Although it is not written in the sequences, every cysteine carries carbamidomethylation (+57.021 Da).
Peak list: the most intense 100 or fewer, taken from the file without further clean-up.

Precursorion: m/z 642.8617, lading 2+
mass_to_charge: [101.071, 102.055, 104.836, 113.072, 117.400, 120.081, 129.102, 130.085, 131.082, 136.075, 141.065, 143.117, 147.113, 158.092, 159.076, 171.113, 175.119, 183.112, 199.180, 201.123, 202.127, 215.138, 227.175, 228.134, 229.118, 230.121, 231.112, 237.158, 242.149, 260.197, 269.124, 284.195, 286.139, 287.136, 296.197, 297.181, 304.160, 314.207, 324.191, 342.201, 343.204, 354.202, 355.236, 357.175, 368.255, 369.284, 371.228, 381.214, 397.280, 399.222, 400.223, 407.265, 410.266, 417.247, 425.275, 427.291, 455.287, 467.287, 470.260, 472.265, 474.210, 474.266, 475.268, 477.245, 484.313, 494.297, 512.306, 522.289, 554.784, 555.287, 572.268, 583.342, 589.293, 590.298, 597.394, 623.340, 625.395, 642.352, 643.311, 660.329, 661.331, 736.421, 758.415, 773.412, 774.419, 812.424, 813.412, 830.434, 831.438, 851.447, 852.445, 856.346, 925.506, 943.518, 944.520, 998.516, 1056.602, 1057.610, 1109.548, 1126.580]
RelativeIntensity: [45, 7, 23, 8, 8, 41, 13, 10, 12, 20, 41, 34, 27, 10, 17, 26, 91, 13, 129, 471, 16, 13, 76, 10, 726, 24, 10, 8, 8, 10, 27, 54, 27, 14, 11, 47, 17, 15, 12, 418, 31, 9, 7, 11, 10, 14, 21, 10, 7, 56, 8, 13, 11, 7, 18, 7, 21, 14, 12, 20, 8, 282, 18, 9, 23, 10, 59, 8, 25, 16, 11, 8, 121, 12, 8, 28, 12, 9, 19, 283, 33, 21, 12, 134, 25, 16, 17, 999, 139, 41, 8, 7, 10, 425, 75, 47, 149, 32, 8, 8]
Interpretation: DILLGLADGLER, 0.99
Elemental formula: C56H97N15O19
Theoretical neutral mass: 1283.7085 Da
Source protein: EF-hand domain-containing protein (AXG93_4461s1300, A0A176WRB5)
Protein positions: 95-106
Organism: Marchantia polymorpha
Measured neutral mass: 1283.709 Da
Residues whose order the peaks leave open: D1-I2
Interpreted peaks: y(1) at 175.119, y(2) at 304.160, y(3) at 417.247, y(4) at 474.266, y(5) at 589.293, y(6) at 660.329, y(7) at 773.412, y(8) at 830.434, y(9) at 943.518, y(9)++ at 472.265, y(10) at 1056.602, b(2) at 229.118, b(3) at 342.201, b(4) at 455.287, b(5) at 512.306, b(6) at 625.395, y(1)-NH3 at 158.092, y(2)-NH3 at 287.136, y(5)-NH3 at 572.268, y(8)-H2O at 812.424, y(8)-NH3 at 813.412, y(9)-H2O at 925.506, b(3)-H2O at 324.191, b(5)-H2O at 494.297, a(2) at 201.123, a(3) at 314.207, a(4) at 427.291, a(5) at 484.313, a(6) at 597.394, internal-LG-CO at 143.117, internal-LG at 171.113, internal-IL-CO at 199.180, internal-IL at 227.175, internal-GLA at 242.149, internal-LLG at 284.195, internal-DGL at 286.139, internal-LGLA at 355.236, internal-GLAD at 357.175, internal-ILLG at 397.280, Imm-E at 102.055, a(2) isotope at 202.127, b(2) isotope at 230.121, b(3) isotope at 343.204, y(4) isotope at 475.268, y(5) isotope at 590.298, y(6) isotope at 661.331, y(7) isotope at 774.419, y(8) isotope at 831.438, y(9) isotope at 944.520, y(10) isotope at 1057.610
Likely interfering peptide: GTQFDITDFLK/2 at m/z 642.83, with y(1) at 147.113, b(2) at 159.076, y(2) at 260.197, y(3) at 407.265, y(4) at 522.289, y(5) at 623.340, y(6) at 736.421, y(7) at 851.447, y(8) at 998.516, y(9) at 1126.580

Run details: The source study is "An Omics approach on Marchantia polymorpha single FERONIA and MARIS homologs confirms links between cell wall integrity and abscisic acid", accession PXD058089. The sample was sourced from Marchantia polymorpha. The proteins underwent trypsin digestion. Mass spectrometer: Q Exactive Plus. Fragmentation method: HCD.